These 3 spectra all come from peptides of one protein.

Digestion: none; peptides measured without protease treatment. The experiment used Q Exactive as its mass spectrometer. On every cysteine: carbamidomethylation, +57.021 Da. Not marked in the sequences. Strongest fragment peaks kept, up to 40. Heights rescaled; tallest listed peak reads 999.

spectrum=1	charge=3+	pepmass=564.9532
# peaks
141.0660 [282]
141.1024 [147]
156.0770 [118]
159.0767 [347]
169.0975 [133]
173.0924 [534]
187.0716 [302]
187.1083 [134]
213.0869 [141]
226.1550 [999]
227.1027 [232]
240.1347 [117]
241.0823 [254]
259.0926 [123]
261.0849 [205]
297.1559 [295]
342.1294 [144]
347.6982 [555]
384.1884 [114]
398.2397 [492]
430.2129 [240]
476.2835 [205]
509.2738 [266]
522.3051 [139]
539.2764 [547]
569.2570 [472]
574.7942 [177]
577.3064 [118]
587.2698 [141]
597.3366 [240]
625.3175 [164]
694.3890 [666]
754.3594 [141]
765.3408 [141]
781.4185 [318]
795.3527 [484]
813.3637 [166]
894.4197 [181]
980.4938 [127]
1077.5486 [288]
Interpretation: EEEKAPEVSPAQPKPG
Certainty: firm
Other possibilities: nothing close
Fragment assignments: 141.1024 AP-CO internal; 169.0975 AP internal; 173.0924 y2; 187.1083 VS internal; 226.1550 PK internal; 227.1027 PE internal; 241.0823 b2-H2O; 259.0926 b2; 297.1559 PAQ internal; 347.6982 y7++; 384.1884 SPAQ internal; 398.2397 y4; 509.2738 y5-NH3; 522.3051 PAQPK internal; 569.2570 b5-H2O; 587.2698 b5; 597.3366 y6; 694.3890 y7; 781.4185 y8; 795.3527 b7-H2O; 813.3637 b7; 894.4197 b8-H2O

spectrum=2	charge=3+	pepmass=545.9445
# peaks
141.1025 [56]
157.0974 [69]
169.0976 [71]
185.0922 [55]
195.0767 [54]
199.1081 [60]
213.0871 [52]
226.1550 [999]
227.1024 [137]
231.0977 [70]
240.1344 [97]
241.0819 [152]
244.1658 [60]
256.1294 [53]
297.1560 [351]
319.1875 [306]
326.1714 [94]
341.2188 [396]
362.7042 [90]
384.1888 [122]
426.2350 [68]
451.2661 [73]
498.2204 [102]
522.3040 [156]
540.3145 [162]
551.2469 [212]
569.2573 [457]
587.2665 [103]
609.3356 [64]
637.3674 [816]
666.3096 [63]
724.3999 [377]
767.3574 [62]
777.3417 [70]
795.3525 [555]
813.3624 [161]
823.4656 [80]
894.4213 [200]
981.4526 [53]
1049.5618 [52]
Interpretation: EEEKAPEVSPAQPKP
Certainty: firm
Other possibilities: nothing close
Fragment assignments: 141.1025 AP-CO internal; 157.0974 SP-CO internal; 169.0976 AP internal; 185.0922 SP internal; 199.1081 PE-CO internal; 226.1550 y2-H2O; 227.1024 PE internal; 231.0977 a2; 241.0819 b2-H2O; 244.1658 y2; 256.1294 SPA internal; 297.1560 PAQ internal; 319.1875 y6++; 326.1714 PEV internal; 341.2188 y3; 362.7042 y7++; 384.1888 SPAQ internal; 426.2350 EKAP internal; 451.2661 y4-H2O; 498.2204 b4-H2O; 522.3040 PAQPK internal; 540.3145 y5; 569.2573 b5-H2O; 587.2665 b5; 637.3674 y6; 666.3096 b6-H2O; 724.3999 y7; 795.3525 b7-H2O; 813.3624 b7; 823.4656 y8; 894.4213 b8-H2O; 981.4526 b9-H2O; 1049.5618 y10

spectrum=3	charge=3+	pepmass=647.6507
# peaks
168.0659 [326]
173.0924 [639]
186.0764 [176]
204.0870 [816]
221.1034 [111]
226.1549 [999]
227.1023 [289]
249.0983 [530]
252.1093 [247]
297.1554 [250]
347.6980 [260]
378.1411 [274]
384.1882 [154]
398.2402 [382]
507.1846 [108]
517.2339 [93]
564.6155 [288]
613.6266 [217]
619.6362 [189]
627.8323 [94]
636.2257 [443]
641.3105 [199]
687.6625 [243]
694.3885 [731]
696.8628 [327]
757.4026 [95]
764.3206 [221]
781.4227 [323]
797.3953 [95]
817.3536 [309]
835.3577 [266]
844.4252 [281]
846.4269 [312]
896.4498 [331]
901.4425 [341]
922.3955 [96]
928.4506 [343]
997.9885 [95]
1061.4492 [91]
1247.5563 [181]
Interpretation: [Gln->pyro-Glu]-QHEEEKAPEVSPAQPKPG
Certainty: firm
Other possibilities: nothing close
Fragment assignments: 173.0924 y2; 221.1034 a2; 226.1549 PK internal; 227.1023 PE internal; 249.0983 b2; 297.1554 PAQ internal; 347.6980 y7++; 378.1411 b3; 384.1882 SPAQ internal; 398.2402 y4; 507.1846 b4; 636.2257 b5; 694.3885 y7; 764.3206 b6; 781.4227 y8; 817.3536 b7-H2O; 835.3577 b7; 1061.4492 b9; 1247.5563 b11

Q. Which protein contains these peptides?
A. Protein PRRC2C (Prrc2c, Q3TLH4, Mus musculus).